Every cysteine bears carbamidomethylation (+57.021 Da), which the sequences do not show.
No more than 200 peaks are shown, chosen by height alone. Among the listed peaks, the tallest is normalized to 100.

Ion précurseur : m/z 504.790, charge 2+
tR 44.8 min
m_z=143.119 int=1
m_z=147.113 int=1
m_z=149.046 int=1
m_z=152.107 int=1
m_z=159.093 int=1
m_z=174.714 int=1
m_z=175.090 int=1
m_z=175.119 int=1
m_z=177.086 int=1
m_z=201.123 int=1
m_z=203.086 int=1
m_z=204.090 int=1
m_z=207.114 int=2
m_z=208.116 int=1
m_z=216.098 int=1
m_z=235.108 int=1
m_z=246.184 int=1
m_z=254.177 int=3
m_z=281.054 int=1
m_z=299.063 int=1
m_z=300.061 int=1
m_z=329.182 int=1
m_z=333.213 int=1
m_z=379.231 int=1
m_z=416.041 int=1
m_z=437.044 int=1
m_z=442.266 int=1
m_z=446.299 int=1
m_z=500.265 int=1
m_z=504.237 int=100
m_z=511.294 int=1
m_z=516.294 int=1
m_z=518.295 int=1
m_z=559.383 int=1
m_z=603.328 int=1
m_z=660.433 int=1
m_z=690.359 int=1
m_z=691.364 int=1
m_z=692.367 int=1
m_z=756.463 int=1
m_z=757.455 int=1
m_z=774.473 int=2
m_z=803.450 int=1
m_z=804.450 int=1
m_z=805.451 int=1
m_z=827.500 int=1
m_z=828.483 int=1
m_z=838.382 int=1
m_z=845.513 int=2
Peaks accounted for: 147.11 y1, 246.18 y2, 333.21 y3, 446.30 y4, 559.38 y5, 660.43 y6, 774.47 y7, 845.51 y8, 235.11 b2, 756.46 y7-H2O, 757.46 y7-NH3, 379.23 y7-NH3 2+, 827.50 y8-H2O, 828.48 y8-NH3, 207.11 a2, 201.12 int. LS, 216.10 int. NT, 329.18 int. NTL, 442.27 int. NTLL, 208.12 a2 isotope
Possible peptides:
* YANTLLSVK - almost certain, 99%
Mods: none
Chemical formula: C46H77N11O14
Theoretical neutral mass: 1007.5651 Da
Intensity explained: 9%
Bonds covered: 8 of 8
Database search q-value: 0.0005
Measured neutral mass: 1007.565 Da
Order not shown by the fragments: none

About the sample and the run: The sample under study is from Homo sapiens. Experimental condition: material: laser-microdissected glomeruli (FFPE kidney biopsy); clinical group: C3 glomerulonephritis. The protease here was trypsin.